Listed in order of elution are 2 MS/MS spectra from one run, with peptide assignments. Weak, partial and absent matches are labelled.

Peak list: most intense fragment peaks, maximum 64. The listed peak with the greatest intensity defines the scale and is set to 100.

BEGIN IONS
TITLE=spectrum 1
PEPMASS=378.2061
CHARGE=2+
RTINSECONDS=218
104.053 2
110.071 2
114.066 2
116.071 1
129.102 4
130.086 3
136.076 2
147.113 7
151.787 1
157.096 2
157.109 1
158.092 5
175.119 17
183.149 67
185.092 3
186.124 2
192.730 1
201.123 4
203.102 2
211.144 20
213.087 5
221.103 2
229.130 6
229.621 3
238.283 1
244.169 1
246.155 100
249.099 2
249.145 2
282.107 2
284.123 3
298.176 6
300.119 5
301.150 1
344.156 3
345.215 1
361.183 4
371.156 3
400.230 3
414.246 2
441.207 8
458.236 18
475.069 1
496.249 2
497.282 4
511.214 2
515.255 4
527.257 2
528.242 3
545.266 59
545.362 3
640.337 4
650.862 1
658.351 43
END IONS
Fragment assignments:
y1+ +R: 175.119
y2+ +A: 246.155
y3+ +D: 361.183
y4+ +P: 458.236
y4++: 229.621
y5+ +S: 545.266
y6+ +L: 658.351
b2+ +PL: 211.144
b3+ +S: 298.176
y1-H2O+: 157.109
y1-NH3+: 158.092
y2-NH3+: 229.130
y3-NH3+: 344.156
y4-NH3+: 441.207
y5-H2O+: 527.257
y5-NH3+: 528.242
y6-H2O+: 640.337
a2+: 183.149
internal-SP-CO: 157.096
internal-SP: 185.092
internal-LS: 201.123
internal-PD: 213.087
internal-SPD-H2O: 282.107
internal-PDA: 284.123
internal-SPD: 300.119
internal-SPDA: 371.156
What it could be: {"PLSPDAR": "good"}
Molecular formula: C32H54N10O11 | Explained intensity: 87%

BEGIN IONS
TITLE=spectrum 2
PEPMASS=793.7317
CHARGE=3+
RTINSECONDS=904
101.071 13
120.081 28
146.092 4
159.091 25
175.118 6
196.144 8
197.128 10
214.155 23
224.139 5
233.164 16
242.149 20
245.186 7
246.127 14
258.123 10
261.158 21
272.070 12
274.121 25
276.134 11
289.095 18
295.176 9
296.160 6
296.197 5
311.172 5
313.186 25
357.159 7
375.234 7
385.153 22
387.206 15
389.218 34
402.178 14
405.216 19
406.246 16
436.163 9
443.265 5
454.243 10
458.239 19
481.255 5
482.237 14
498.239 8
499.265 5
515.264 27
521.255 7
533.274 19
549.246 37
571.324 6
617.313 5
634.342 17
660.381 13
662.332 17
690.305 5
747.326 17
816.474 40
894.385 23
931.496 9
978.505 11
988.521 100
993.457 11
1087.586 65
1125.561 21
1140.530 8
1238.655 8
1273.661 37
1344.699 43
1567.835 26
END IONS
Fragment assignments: nothing assigned
What it could be: no peptide assigned

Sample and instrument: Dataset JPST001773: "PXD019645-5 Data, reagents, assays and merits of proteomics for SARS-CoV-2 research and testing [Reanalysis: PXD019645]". The proteins were cleaved with trypsin. Instrument for these spectra: Orbitrap Fusion Lumos.